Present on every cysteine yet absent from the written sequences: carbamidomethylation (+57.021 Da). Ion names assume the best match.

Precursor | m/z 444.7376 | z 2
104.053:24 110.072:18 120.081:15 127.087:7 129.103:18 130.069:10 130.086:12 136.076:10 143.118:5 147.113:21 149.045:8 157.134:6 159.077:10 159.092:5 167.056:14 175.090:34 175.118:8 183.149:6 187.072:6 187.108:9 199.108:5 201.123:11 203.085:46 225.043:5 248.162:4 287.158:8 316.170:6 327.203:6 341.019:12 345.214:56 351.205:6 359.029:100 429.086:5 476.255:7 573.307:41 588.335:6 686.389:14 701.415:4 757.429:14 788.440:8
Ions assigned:
m/z 147.113: y1
m/z 248.162: y2
m/z 345.214: y3
m/z 476.255: y4
m/z 573.307: y5
m/z 287.158: y5²⁺
m/z 686.389: y6
m/z 757.429: y7
m/z 203.085: b2
m/z 316.170: b3
m/z 129.103: y1-H2O
m/z 130.086: y1-NH3
m/z 327.203: y3-H2O
m/z 175.090: a2
m/z 199.108: int(PT)
m/z 104.053: imm. M
Match: MALPMPTK, probability 99%
Monoisotopic mass: 887.4609 Da
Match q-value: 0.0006
Neutral mass: 887.461 Da
Residues whose order the peaks leave open: none

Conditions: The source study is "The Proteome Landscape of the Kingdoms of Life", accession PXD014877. Experimental condition: organism: Gallus gallus; fraction: high-pH fraction 7. The protease here was trypsin. Instrument and fragmentation method: Q Exactive, HCD.